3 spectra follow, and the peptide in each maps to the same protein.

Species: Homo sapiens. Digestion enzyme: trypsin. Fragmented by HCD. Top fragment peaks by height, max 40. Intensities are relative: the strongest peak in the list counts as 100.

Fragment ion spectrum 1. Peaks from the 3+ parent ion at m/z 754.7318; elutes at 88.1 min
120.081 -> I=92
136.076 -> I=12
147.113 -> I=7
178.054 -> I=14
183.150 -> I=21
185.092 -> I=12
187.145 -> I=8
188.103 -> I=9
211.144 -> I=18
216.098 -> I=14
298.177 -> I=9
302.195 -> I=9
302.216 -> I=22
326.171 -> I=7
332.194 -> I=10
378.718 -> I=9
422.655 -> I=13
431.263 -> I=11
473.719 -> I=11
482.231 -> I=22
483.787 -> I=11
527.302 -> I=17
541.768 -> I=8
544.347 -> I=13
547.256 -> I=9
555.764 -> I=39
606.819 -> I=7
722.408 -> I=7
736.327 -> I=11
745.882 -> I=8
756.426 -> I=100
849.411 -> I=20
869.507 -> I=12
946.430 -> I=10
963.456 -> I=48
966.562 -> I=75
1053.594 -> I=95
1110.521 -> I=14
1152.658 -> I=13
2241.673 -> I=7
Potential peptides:
1. NTDKNYLNFVSPLPDIVGQK [99%]
Assignments:
120.081 -> I=92 Imm-F
136.076 -> I=12 Imm-Y
147.113 -> I=7 y1
178.054 -> I=14 unassigned
183.150 -> I=21 int PL-CO
185.092 -> I=12 int SP
187.145 -> I=8 unassigned
188.103 -> I=9 a2
211.144 -> I=18 int PL
216.098 -> I=14 b2
298.177 -> I=9 int SPL
302.195 -> I=9 unassigned
302.216 -> I=22 unassigned
326.171 -> I=7 int LPD
332.194 -> I=10 y3
378.718 -> I=9 y7^2+
422.655 -> I=13 unassigned
431.263 -> I=11 y4
473.719 -> I=11 b8-NH3^2+
482.231 -> I=22 b8^2+
483.787 -> I=11 y9^2+
527.302 -> I=17 y10^2+
541.768 -> I=8 unassigned
544.347 -> I=13 y5
547.256 -> I=9 b9-NH3^2+
555.764 -> I=39 b9^2+
606.819 -> I=7 unassigned
722.408 -> I=7 unassigned
736.327 -> I=11 b6
745.882 -> I=8 unassigned
756.426 -> I=100 y7
849.411 -> I=20 b7
869.507 -> I=12 y8
946.430 -> I=10 b8-NH3
963.456 -> I=48 b8
966.562 -> I=75 y9
1053.594 -> I=95 y10
1110.521 -> I=14 b9
1152.658 -> I=13 y11
2241.673 -> I=7 unassigned

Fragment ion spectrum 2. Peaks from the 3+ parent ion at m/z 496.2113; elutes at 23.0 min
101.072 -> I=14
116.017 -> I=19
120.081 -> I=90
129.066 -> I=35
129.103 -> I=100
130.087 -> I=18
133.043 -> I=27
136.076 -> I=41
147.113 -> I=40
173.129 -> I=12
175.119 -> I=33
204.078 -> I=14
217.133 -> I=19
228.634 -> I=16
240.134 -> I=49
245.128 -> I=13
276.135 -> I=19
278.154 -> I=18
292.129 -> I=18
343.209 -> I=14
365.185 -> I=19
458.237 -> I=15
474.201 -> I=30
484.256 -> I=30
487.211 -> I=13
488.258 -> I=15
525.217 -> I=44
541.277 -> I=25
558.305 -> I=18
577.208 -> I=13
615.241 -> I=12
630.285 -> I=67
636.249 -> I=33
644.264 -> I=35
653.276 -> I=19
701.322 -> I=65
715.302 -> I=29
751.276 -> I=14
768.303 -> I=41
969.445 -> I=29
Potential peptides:
1. EKPFGC[+57.0215]DQC[+57.0215]SMK [99%]
Assignments:
101.072 -> I=14 Imm-Q
116.017 -> I=19 unassigned
120.081 -> I=90 Imm-F
129.066 -> I=35 unassigned
129.103 -> I=100 y1-H2O
130.087 -> I=18 y1-NH3
133.043 -> I=27 Imm-C(cam)
136.076 -> I=41 unassigned
147.113 -> I=40 y1
173.129 -> I=12 unassigned
175.119 -> I=33 unassigned
204.078 -> I=14 unassigned
217.133 -> I=19 unassigned
228.634 -> I=16 unassigned
240.134 -> I=49 b2-H2O
245.128 -> I=13 unassigned
276.135 -> I=19 unassigned
278.154 -> I=18 y2
292.129 -> I=18 unassigned
343.209 -> I=14 unassigned
365.185 -> I=19 y3
458.237 -> I=15 unassigned
474.201 -> I=30 unassigned
484.256 -> I=30 b4-H2O
487.211 -> I=13 unassigned
488.258 -> I=15 unassigned
525.217 -> I=44 y4
541.277 -> I=25 b5-H2O
558.305 -> I=18 unassigned
577.208 -> I=13 int PFGC[+57.0215]D
615.241 -> I=12 y10^2+
630.285 -> I=67 unassigned
636.249 -> I=33 y5-NH3
644.264 -> I=35 unassigned
653.276 -> I=19 y5
701.322 -> I=65 unassigned
715.302 -> I=29 unassigned
751.276 -> I=14 y6-NH3
768.303 -> I=41 y6
969.445 -> I=29 unassigned

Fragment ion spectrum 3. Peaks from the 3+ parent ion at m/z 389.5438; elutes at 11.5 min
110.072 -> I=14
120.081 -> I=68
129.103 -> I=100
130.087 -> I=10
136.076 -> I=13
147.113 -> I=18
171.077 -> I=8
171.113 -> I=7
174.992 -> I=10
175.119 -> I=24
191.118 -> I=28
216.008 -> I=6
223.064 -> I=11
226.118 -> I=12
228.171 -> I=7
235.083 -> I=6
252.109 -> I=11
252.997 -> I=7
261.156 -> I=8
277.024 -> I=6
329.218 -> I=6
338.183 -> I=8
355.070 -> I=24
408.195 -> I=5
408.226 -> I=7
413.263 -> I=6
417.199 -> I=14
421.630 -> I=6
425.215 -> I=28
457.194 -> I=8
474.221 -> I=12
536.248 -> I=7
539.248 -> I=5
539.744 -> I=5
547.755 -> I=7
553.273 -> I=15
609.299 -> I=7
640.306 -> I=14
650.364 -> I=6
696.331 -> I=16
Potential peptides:
1. VKTPTSQSYR [99%]
Assignments:
110.072 -> I=14 unassigned
120.081 -> I=68 unassigned
129.103 -> I=100 unassigned
130.087 -> I=10 unassigned
136.076 -> I=13 Imm-Y
147.113 -> I=18 unassigned
171.077 -> I=8 unassigned
171.113 -> I=7 unassigned
174.992 -> I=10 unassigned
175.119 -> I=24 y1
191.118 -> I=28 unassigned
216.008 -> I=6 unassigned
223.064 -> I=11 unassigned
226.118 -> I=12 unassigned
228.171 -> I=7 b2
235.083 -> I=6 unassigned
252.109 -> I=11 unassigned
252.997 -> I=7 unassigned
261.156 -> I=8 unassigned
277.024 -> I=6 unassigned
329.218 -> I=6 b3
338.183 -> I=8 y2
355.070 -> I=24 unassigned
408.195 -> I=5 unassigned
408.226 -> I=7 unassigned
413.263 -> I=6 unassigned
417.199 -> I=14 unassigned
421.630 -> I=6 unassigned
425.215 -> I=28 y3
457.194 -> I=8 unassigned
474.221 -> I=12 unassigned
536.248 -> I=7 y4-NH3
539.248 -> I=5 unassigned
539.744 -> I=5 unassigned
547.755 -> I=7 unassigned
553.273 -> I=15 y4
609.299 -> I=7 unassigned
640.306 -> I=14 y5
650.364 -> I=6 unassigned
696.331 -> I=16 unassigned

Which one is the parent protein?
Zinc finger protein 281 (ZNF281, Q9Y2X9).

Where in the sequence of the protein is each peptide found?
EKPFGCDQCSMK (314-325), NTDKNYLNFVSPLPDIVGQK (474-493), VKTPTSQSYR (886-895).

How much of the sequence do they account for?
Coverage 5% (42/895 residues).